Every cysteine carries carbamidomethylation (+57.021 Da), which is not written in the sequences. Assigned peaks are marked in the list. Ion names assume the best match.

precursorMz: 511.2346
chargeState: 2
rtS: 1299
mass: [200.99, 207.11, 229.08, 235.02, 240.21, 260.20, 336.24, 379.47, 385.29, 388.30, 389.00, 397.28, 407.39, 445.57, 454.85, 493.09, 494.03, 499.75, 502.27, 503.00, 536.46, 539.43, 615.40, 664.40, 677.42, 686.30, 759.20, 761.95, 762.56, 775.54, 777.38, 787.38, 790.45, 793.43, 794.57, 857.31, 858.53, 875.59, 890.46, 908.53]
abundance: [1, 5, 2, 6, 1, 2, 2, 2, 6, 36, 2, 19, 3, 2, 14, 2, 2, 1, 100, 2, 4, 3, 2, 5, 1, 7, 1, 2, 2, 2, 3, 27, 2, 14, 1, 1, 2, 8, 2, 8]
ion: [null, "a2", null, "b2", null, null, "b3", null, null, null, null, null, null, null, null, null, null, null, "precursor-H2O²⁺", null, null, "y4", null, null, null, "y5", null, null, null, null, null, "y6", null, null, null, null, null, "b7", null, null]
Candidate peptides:
1. YATFDNYK | 99%
Elemental formula: C48H64N10O15; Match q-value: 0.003; Protein match: Multiple sugar-binding periplasmic receptor ChvE (chvE, A0A136WEP9); Cleavage: one end was not made by the enzyme; Order not fixed by the main ion series: Y1-A2, D5-Y7

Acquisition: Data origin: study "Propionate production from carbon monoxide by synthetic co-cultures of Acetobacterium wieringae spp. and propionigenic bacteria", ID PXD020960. Species in the dataset: Acetobacterium wieringae and Anaerotignum neopropionicum DSM 3847. Conditions of this sample: strain: Acetobacterium wieringae strain JM + Anaerotignum neopropionicum DSM 3847; material: cell pellet; treatment: carbon monoxide with 20 mM acetate; medium: basal medium with 1 mM formate, 0.1 g/L yeast extract, 20 mM acetate, CO/N2/CO2 (50:30:20) headspace; time: day 15; extract: SDS lysate, in-gel trypsin digest; fraction: gel slice 2. Protein digestion was performed with trypsin. Instrument: LTQ Orbitrap (fragmentation by CID). The fragment scans are low resolution (about ±0.5 m/z).